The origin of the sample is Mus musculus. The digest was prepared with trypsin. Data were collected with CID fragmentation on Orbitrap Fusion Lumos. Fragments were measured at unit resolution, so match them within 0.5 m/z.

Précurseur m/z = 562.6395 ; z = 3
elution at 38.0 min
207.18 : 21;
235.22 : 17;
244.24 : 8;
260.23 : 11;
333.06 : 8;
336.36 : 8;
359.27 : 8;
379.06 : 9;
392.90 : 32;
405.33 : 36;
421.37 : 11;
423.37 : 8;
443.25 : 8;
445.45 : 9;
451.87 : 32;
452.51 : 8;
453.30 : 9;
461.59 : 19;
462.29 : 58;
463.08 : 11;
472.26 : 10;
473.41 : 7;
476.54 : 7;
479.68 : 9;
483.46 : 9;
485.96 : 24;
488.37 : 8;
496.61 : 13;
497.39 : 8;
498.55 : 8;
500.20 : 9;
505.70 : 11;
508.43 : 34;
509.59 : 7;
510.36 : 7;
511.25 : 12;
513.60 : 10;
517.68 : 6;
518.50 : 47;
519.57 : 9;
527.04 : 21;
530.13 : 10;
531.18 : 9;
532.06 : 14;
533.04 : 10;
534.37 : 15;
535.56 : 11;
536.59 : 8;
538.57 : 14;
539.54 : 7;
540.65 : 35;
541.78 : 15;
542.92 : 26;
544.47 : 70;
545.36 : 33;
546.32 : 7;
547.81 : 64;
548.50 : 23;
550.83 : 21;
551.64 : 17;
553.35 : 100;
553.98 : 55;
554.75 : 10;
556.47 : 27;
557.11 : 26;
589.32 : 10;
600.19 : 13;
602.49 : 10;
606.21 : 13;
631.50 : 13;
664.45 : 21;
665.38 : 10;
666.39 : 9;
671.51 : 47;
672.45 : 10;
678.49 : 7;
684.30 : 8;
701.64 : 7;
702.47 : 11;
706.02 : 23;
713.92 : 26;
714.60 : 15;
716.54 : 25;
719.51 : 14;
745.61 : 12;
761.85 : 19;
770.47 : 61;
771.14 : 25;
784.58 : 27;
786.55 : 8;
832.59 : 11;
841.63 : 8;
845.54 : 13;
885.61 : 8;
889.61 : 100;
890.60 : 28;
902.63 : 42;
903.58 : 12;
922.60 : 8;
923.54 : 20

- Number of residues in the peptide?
  16 residues long.

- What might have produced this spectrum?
  KASAELALGENNEVLK, very strong, 99%

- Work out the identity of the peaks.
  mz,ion
260.23,y2
359.27,y3
392.90,b8 2+
421.37,b9 2+
451.87,y8 2+
485.96,b10 2+
488.37,y4
508.43,y9 2+
542.92,b11 2+
602.49,y5
664.45,b13 2+
671.51,b7
672.45,b7 isotope
716.54,y6
770.47,b15 2+
784.58,b8
841.63,b9
845.54,y7
885.61,y8-NH3
902.63,y8
903.58,y8 isotope

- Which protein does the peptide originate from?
  Aspartate aminotransferase, mitochondrial (Got2, P05202), residues 107 to 122.

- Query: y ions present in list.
  y2, y3, y4, y5, y6, y7, y8 and y9.